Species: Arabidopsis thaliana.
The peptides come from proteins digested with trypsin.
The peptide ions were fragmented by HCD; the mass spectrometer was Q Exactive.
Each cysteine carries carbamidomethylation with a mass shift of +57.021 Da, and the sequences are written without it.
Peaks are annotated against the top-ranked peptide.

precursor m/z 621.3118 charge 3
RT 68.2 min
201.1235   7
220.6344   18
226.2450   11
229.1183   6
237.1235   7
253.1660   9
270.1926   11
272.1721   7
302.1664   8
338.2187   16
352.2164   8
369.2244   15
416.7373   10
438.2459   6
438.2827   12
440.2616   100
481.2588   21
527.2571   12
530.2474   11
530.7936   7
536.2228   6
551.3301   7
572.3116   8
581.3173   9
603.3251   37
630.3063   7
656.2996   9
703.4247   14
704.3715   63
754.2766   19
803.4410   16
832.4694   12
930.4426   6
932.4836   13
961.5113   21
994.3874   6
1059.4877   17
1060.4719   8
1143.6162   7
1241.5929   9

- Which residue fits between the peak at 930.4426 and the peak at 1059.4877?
  Observed difference: 129.0451. Matching residue: glutamate (E). Residue mass: 129.0426.

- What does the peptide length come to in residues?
  Peptide length = 16 residues.

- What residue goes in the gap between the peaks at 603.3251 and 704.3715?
  With a residue mass of 101.0477, threonine (T) matches the gap of 101.0464.

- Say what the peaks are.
  internal VT at 201.1235, y4 2+ at 220.6344, internal VE at 229.1183, b2-NH3 at 253.1660, b2 at 270.1926, y2 at 272.1721, y5 2+ at 302.1664, b7-H3PO4 2+ at 352.2164, b8-H3PO4 2+ at 416.7373, b4 at 438.2827, y4 at 440.2616, b9-H3PO4 2+ at 481.2588, b9 2+ at 530.2474, b10-H3PO4 2+ at 530.7936, b11-H3PO4 2+ at 581.3173, y5 at 603.3251, b11 2+ at 630.3063, b7-H3PO4 at 703.4247, y6 at 704.3715, y7 at 803.4410, b8-H3PO4 at 832.4694, b8 at 930.4426, y8 at 932.4836, b9-H3PO4 at 961.5113, b9 at 1059.4877, b11-H2O at 1241.5929

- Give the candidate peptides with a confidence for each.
  LRPAPS[Phospho]VEEVTYPAPR - 0.99

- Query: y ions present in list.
  y2, y4, y5, y6, y7 and y8.